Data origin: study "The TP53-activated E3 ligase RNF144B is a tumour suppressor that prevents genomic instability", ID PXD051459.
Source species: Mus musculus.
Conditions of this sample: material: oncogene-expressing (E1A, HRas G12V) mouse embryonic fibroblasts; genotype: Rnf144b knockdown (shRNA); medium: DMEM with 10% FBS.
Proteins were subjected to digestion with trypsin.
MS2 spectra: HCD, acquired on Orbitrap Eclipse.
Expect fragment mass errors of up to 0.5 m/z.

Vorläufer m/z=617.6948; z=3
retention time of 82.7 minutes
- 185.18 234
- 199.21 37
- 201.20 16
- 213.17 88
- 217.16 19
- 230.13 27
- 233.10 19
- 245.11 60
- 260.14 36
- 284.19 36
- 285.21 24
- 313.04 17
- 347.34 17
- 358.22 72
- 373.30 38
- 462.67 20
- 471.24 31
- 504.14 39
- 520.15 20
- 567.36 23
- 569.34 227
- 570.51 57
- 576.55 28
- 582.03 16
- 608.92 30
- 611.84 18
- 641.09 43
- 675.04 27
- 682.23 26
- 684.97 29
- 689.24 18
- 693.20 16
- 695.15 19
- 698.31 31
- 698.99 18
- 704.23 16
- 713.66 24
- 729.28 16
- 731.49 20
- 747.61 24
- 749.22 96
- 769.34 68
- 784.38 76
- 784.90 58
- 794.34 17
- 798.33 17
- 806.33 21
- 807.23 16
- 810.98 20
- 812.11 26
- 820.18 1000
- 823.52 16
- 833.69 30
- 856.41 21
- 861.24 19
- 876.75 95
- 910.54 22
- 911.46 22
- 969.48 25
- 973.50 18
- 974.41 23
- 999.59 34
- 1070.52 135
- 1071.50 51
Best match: VIAATN[Deamidated]RVDILDPALLR
Confidence: 0.90
Not ruled out: nothing close
Chemical formula: C82H143N23O25
Monoisotopic mass: 1850.0625 Da
Error: +0.0 ppm
Cleavages seen: 8 of 16
Organism: Mus musculus
Measured neutral mass: 1850.063 Da
Residues the ladder does not order: R7-D9, I10-D12, P13-R17
Assignments:
- 185.18 234 a(2)
- 199.21 37 ?
- 201.20 16 ?
- 213.17 88 b(2)
- 217.16 19 ?
- 230.13 27 ?
- 233.10 19 ?
- 245.11 60 ?
- 260.14 36 ?
- 284.19 36 b(3)
- 285.21 24 ?
- 313.04 17 ?
- 347.34 17 ?
- 358.22 72 ?
- 373.30 38 ?
- 462.67 20 ?
- 471.24 31 b(9)^2
- 504.14 39 ?
- 520.15 20 ?
- 567.36 23 ?
- 569.34 227 y(5)
- 570.51 57 y(5)+i
- 576.55 28 ?
- 582.03 16 ?
- 608.92 30 ?
- 611.84 18 ?
- 641.09 43 y(11)^2
- 675.04 27 ?
- 682.23 26 ?
- 684.97 29 ?
- 689.24 18 ?
- 693.20 16 ?
- 695.15 19 ?
- 698.31 31 y(12)^2
- 698.99 18 ?
- 704.23 16 ?
- 713.66 24 ?
- 729.28 16 ?
- 731.49 20 ?
- 747.61 24 ?
- 749.22 96 y(13)^2
- 769.34 68 ?
- 784.38 76 y(14)^2
- 784.90 58 ?
- 794.34 17 ?
- 798.33 17 ?
- 806.33 21 ?
- 807.23 16 ?
- 810.98 20 ?
- 812.11 26 ?
- 820.18 1000 y(15)^2
- 823.52 16 ?
- 833.69 30 ?
- 856.41 21 ?
- 861.24 19 ?
- 876.75 95 y(16)^2
- 910.54 22 y(8)
- 911.46 22 ?
- 969.48 25 ?
- 973.50 18 ?
- 974.41 23 ?
- 999.59 34 ?
- 1070.52 135 ?
- 1071.50 51 ?